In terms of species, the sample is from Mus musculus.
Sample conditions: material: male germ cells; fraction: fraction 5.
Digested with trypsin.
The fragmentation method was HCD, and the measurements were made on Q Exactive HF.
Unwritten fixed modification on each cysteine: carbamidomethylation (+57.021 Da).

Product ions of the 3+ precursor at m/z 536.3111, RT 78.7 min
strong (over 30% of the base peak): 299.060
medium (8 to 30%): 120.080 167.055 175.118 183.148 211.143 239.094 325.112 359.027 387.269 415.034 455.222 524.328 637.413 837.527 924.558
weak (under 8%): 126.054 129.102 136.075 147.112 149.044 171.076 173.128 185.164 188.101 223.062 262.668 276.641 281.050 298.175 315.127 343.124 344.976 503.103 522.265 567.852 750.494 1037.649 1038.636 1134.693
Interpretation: QSGSLPLSSLIHVLR
Estimated confidence: 0.99
Elemental formula: C71H123N21O21
Monoisotopic mass: 1605.9202 Da
Error: -5.5 ppm
Explained intensity: 32%
Bond coverage: 9 of 14
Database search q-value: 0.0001
Source protein: Origin recognition complex subunit 2 (Orc2, Q60862)
Position in protein: 467-481
Protein's organism: Mus musculus
Observed mass: 1605.911 Da
Order not shown by the fragments: Q1-L5, V13-L14
Peak identities: 175.118 = y1 | 188.101 = a2 | 262.668 = y4²⁺ | 298.175 = SLP internal | 343.124 = b4-NH3 | 387.269 = y3 | 455.222 = b5-H2O | 524.328 = y4 | 567.852 = y10²⁺ | 637.413 = y5 | 750.494 = y6 | 837.527 = y7 | 924.558 = y8 | 1037.649 = y9 | 1134.693 = y10